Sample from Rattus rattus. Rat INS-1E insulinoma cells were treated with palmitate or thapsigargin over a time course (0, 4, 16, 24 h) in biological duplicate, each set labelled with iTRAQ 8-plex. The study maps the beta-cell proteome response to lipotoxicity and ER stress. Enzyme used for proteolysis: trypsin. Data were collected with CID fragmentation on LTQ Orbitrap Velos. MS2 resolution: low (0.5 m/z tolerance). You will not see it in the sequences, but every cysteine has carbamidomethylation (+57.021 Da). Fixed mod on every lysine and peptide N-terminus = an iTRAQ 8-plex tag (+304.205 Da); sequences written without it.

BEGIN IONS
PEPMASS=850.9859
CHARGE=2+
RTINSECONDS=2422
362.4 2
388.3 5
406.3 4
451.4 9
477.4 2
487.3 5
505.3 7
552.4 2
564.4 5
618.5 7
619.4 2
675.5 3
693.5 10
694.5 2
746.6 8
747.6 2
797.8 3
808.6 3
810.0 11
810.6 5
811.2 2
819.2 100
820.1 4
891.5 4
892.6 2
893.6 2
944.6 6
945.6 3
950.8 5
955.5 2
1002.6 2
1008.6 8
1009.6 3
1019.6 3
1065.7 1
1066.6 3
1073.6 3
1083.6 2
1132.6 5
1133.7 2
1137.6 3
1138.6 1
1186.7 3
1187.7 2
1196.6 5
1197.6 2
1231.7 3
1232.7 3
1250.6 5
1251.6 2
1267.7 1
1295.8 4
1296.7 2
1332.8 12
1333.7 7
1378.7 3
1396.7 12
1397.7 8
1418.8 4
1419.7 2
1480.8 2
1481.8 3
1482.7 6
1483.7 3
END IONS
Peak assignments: b1+ (406.3), y1+ (451.4), a2+ (477.4), b2-H2O+ (487.3), b2+ (505.3), y2+ (564.4), b3+ (618.5), b3+ isotope (619.4), y3-H2O+ (675.5), y3+ (693.5), y3+ isotope (694.5), b4+ (746.6), b4+ isotope (747.6), y4+ (808.6), b5+ (893.6), y5+ (955.5), b6+ (1008.6), b6+ isotope (1009.6), y6-NH3+ (1066.6), y6+ (1083.6), b7+ (1137.6), b7+ isotope (1138.6), y7+ (1196.6), y7+ isotope (1197.6), b8+ (1250.6), b8+ isotope (1251.6), y8+ (1295.8), y8+ isotope (1296.7)
Possible identities:
1) TVLQM[Oxidation]DELK: confident
Mods: oxidation on M5
Error: -4.0 ppm
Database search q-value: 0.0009
Precursor neutral mass: 1699.957 Da